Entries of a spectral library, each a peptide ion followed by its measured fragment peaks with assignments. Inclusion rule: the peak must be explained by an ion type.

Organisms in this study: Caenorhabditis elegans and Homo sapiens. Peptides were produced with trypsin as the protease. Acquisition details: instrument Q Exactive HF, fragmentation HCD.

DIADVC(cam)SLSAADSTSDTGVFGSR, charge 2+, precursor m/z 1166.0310
175.119 [13] "y1"
201.124 [49] "a2"
229.118 [50] "b2"
260.108 [8] "int. VC(cam)"
286.141 [10] "int. ADV"
300.155 [21] "b3"
319.171 [26] "y3"
375.134 [8] "int. DVC(cam)"
399.223 [6] "int. IADV"
415.182 [59] "b4"
466.242 [40] "y4"
486.255 [13] "a5"
514.249 [24] "b5"
622.334 [19] "y6"
674.282 [12] "b6"
723.381 [57] "y7"
761.316 [9] "b7"
838.409 [9] "y8"
925.441 [25] "y9"
1026.486 [17] "y10"
1113.520 [62] "y11"
1228.541 [51] "y12"
1299.579 [69] "y13"
1370.626 [49] "y14"
1439.625 [13] "y15-H2O"
1457.650 [100] "y15"
1570.737 [19] "y16"
1657.761 [33] "y17"
1817.798 [50] "y18"
2031.865 [8] "y20"
Chance of being right: 99%

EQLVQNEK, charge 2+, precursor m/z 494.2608
72.081 [29] "immonium V"
84.045 [22] "immonium E-H2O"
84.081 [32] "immonium K-NH3"
86.097 [100] "immonium L/I"
101.071 [22] "immonium Q"
102.055 [29] "a1"
129.103 [48] "y1-H2O"
130.087 [22] "y1-NH3"
147.113 [51] "y1"
240.098 [40] "b2-H2O"
258.108 [13] "b2"
353.183 [15] "b3-H2O"
390.199 [17] "y3"
500.249 [13] "y4-H2O"
501.232 [18] "y4-NH3"
518.258 [16] "y4"
617.328 [19] "y5"
730.415 [17] "y6"
Chance of being right: 99%

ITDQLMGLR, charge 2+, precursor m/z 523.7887
74.061 [5] "immonium T"
84.045 [6] "immonium Q-NH3"
86.097 [100] "immonium L/I"
101.071 [7] "immonium Q"
158.093 [4] "y1-NH3"
175.119 [18] "y1"
187.144 [29] "a2"
197.129 [6] "b2-H2O"
215.139 [13] "b2"
217.083 [3] "int. TD"
244.093 [8] "int. DQ"
312.156 [5] "b3-H2O"
345.142 [5] "int. TDQ"
345.225 [11] "y3"
357.178 [4] "int. DQL"
459.240 [4] "y4-NH3"
476.266 [19] "y4"
589.350 [13] "y5"
684.344 [3] "b6-H2O"
700.385 [7] "y6-NH3"
717.409 [16] "y6"
832.435 [32] "y7"
933.485 [27] "y8"
Chance of being right: 99%

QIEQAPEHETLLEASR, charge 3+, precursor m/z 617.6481
175.119 [32] "y1"
214.155 [94] "a2"
224.139 [23] "b2-H2O"
225.124 [28] "b2-NH3"
227.103 [20] "int. PE"
240.098 [44] "int. EQ-H2O"
242.151 [17] "b2"
258.108 [20] "int. EQ"
267.110 [32] "int. EH"
333.188 [40] "y3"
353.182 [16] "b3-H2O"
354.167 [21] "b3-NH3"
371.192 [20] "b3"
458.221 [40] "b8-H2O++"
462.231 [60] "y4"
481.241 [19] "b4-H2O"
519.274 [17] "y9-H2O++"
522.743 [23] "b9-H2O++"
528.278 [98] "y9++"
552.279 [34] "b5-H2O"
575.316 [69] "y5"
611.645 [33] "prec-H2O+++"
632.321 [24] "y11-H2O++"
641.326 [100] "y11++"
676.846 [61] "y12++"
688.402 [35] "y6"
732.364 [40] "y13-NH3++"
778.373 [39] "b7-H2O"
789.449 [99] "y7"
796.390 [35] "b7"
805.389 [21] "y14++"
918.490 [87] "y8"
1281.645 [39] "y11"
Chance of being right: 99%

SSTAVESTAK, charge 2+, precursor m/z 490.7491
72.082 [36] "immonium V"
74.061 [29] "immonium T"
84.045 [28] "immonium E-H2O"
84.081 [43] "immonium K-NH3"
102.056 [40] "immonium E"
129.102 [68] "y1-H2O"
130.087 [42] "y1-NH3"
147.077 [35] "a2"
147.113 [100] "y1"
175.072 [20] "b2"
201.123 [17] "y2-NH3"
218.151 [23] "y2"
258.109 [27] "b3-H2O"
406.230 [22] "y4"
535.271 [32] "y5"
634.342 [42] "y6"
705.377 [30] "y7"
Chance of being right: 99%